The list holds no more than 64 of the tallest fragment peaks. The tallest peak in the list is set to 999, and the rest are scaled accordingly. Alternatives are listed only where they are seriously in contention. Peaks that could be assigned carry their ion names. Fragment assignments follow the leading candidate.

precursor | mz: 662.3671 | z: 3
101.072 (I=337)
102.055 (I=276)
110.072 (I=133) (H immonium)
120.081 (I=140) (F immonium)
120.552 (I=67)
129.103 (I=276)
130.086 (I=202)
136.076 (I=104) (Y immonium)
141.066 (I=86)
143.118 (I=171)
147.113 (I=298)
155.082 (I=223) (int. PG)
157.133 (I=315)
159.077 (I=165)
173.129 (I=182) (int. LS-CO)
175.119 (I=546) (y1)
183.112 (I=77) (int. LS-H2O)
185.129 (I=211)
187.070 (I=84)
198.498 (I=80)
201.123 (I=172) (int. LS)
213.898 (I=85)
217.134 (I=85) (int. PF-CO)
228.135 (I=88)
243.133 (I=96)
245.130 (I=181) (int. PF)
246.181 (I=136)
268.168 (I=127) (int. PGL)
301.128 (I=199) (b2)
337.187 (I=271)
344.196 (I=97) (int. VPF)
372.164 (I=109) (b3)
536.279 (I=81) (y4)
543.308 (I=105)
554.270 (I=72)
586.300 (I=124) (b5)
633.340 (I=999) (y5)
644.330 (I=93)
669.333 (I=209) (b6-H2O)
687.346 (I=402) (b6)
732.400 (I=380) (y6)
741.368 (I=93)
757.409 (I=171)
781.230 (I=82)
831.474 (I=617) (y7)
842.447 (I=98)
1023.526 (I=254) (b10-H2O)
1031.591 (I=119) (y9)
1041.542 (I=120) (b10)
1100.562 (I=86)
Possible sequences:
1. YHATLTPGLSIVVPFVDR | 99%
Calculated monoisotopic mass: 1984.0782 Da; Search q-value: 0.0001; Source protein: Membrane protease subunits, stomatin/prohibitin homologs (H16_A2036, Q0KA35); Protein positions: 42-59

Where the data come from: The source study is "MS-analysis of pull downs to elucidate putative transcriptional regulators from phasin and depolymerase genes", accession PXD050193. The sample material stems from Cupriavidus necator H16. Experimental condition: strain: Re2058/pCB113 (derived from H16); material: promoter pull-down eluate from crude protein extract; medium: mineral salts medium with canola oil and urea; treatment: promoter DNA pull-down. Peptides were produced with trypsin as the protease. Recorded on Q Exactive HF. The peak lists were processed by MaxQuant, which moves fragments of known charge to their 1+ m/z.